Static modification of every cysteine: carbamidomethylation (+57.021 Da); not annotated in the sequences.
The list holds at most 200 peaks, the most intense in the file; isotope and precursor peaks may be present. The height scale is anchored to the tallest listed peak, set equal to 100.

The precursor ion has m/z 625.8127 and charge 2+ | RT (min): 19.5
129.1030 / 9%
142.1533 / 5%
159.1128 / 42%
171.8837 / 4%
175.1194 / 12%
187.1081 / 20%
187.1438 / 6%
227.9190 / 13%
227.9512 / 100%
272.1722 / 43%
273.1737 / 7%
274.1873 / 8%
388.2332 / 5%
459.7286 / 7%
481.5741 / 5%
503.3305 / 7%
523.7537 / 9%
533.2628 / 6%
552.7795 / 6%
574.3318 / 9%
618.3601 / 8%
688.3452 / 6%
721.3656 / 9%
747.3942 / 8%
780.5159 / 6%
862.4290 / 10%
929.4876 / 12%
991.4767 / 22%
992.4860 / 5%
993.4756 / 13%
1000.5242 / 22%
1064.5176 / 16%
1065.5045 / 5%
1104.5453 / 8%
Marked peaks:
159.1128: a2
175.1194: y1
187.1081: b2
274.1873: y2
388.2332: y3
459.7286: y9-H2O 2+
523.7537: y11-H2O 2+
574.3318: y5
721.3656: y6
929.4876: y10-CH4SO
993.4756: y10
1000.5242: y11-CH4SO
1064.5176: y11
ID: SVAGGGTM[Oxidation]SVNVR (very strong, 99%)
Theoretical neutral mass: 1249.6085 Da; Precursor error: +1.9 ppm; Backbone bonds with an ion: 7 of 12; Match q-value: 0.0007; Observed mass: 1249.611 Da; Order not shown by the fragments: S1-V2, G4-T7, S9-V10

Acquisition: Species in the dataset: Mus musculus and Heterocephalus glaber. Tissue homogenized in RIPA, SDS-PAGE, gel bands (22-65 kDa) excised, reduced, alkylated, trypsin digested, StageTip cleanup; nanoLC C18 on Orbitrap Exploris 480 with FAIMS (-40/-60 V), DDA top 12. Recorded for this sample: extract: in-gel tryptic digest. Proteins were proteolysed with trypsin. Data were collected with HCD fragmentation on Orbitrap Exploris 480.